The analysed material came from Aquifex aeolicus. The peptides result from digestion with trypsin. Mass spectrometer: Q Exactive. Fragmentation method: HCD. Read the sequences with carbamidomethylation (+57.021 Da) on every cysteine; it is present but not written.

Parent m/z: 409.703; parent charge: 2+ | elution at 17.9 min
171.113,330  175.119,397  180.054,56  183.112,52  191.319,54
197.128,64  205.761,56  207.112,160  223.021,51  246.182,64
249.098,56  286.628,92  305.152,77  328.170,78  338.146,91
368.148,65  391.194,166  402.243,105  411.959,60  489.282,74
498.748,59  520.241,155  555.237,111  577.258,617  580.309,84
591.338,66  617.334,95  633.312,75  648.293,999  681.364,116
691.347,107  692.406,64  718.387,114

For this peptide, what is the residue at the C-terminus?
Residue: arginine (R).

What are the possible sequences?
GLAGESER
Confidence in the match: 99%
Not ruled out: none in contention

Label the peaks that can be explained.
175.119 is y(1) | 391.194 is y(3) | 520.241 is y(4) | 577.258 is y(5) | 648.293 is y(6) | 171.113 is b(2)

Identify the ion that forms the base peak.
The ion observed at m/z 648.293 is y(6). It represents the last 6 residues (AGESER), charge 1+.